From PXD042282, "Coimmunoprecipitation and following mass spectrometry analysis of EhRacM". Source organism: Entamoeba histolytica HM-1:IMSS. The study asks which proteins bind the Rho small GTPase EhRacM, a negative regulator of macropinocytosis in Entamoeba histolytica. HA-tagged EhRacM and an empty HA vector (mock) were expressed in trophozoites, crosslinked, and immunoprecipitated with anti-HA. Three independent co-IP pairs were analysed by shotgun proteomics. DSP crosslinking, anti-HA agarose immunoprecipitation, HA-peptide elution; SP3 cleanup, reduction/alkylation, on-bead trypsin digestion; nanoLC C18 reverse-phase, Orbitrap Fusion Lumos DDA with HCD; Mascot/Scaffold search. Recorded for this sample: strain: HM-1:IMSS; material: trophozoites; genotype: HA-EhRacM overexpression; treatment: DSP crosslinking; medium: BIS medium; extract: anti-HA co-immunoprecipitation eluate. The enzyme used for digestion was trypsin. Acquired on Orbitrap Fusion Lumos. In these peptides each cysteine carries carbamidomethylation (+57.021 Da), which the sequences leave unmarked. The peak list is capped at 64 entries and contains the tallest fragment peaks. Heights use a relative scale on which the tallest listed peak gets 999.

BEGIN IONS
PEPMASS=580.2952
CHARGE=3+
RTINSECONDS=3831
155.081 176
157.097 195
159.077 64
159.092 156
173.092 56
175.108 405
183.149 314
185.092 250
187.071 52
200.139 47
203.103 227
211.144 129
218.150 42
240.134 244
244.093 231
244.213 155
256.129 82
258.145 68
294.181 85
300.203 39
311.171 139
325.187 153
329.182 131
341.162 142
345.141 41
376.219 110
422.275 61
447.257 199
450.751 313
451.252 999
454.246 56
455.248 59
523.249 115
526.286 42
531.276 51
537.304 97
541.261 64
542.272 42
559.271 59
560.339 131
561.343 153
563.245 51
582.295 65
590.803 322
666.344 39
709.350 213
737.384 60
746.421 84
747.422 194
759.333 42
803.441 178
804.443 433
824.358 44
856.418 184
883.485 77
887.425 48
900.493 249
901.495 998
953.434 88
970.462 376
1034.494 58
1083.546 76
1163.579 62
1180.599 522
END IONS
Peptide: TTADGIPINFGDDKFK (confidence 99%)
Mass error: +3.7 ppm | Matched intensity: 35% | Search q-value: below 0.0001 | Source protein: Alpha-1,4 glucan phosphorylase (EHI_138380, C4M3I0) | Location: 19-34 | Organism: Entamoeba histolytica | Residues the ladder does not order: A3-I6, G11-D12, F15-K16
Assignments: 294.181 (y2) | 422.275 (y3) | 537.304 (y4) | 709.350 (y6) | 856.418 (y7) | 970.462 (y8) | 1083.546 (y9) | 542.272 (y9++) | 1180.599 (y10) | 590.803 (y10++) | 203.103 (b2) | 559.271 (b6) | 953.434 (y8-NH3) | 1163.579 (y10-NH3) | 582.295 (y10-NH3++) | 185.092 (b2-H2O) | 256.129 (b3-H2O) | 541.261 (b6-H2O) | 175.108 (a2) | 531.276 (a6) | 244.093 (internal-ADG) | 325.187 (internal-PIN) | 345.141 (internal-TADG)
Another precursor seems to contribute: GSIPGWLAGTAK/2 at m/z 579.32, with 218.150 (y2) | 258.145 (b3) | 376.219 (y4) | 447.257 (y5) | 560.339 (y6) | 746.421 (y7) | 803.441 (y8) | 900.493 (y9)